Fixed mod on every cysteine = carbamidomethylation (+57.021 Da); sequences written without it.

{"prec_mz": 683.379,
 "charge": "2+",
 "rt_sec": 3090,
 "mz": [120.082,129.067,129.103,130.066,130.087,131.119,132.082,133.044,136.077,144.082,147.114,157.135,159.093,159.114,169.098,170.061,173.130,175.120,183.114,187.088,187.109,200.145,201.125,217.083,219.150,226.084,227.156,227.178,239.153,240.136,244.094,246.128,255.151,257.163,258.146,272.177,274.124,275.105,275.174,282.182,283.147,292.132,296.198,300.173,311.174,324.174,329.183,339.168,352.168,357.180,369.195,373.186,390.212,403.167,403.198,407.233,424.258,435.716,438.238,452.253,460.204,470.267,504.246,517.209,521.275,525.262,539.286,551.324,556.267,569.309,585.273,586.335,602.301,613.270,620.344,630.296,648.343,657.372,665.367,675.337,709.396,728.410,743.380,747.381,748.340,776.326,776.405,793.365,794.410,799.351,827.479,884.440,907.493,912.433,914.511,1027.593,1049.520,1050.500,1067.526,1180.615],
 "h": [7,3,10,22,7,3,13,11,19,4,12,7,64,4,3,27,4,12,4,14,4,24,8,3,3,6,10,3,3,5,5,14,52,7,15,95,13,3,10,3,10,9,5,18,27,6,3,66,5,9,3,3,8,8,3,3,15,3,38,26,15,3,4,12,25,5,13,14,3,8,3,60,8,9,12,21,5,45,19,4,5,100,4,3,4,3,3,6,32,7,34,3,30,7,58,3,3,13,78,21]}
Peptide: [Gln->pyro-Glu]-QNLLSVAAPVSQR, confident, 99%
Elemental formula: C59H100N18O19
Theoretical neutral mass: 1364.7412 Da
Explained intensity: 37%
Bonds covered: 9 of 12
Protein's organism: Trichoplusia ni
Peaks accounted for: y1 175.12 | b2 226.08 | int(AAP) 240.14 | int(SVA) 258.15 | a3 311.17 | int(SVAA) 329.18 | b3 339.17 | y3-NH3 373.19 | y3 390.21 | a4 424.26 | b4 452.25 | b5-H2O 521.28 | b5 539.29 | y5-NH3 569.31 | y5 586.34 | b6-H2O 620.34 | y6 657.37 | b7 709.40 | y7 728.41 | y8 827.48 | y9 914.51 | y10 1027.59

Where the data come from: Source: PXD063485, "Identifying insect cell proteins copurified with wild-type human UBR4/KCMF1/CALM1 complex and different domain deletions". Taxon: Trichoplusia ni. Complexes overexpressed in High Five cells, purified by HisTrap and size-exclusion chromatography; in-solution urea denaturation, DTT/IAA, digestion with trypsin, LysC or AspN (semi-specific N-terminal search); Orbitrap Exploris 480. Sample details: strain: High Five cells; material: purified recombinant human UBR4/KCMF1/CALM1 complex with copurified insect proteins; extract: HisTrap affinity and size-exclusion purification. The peptides come from proteins digested with trypsin. Recorded with HCD fragmentation (instrument: Orbitrap Exploris 480).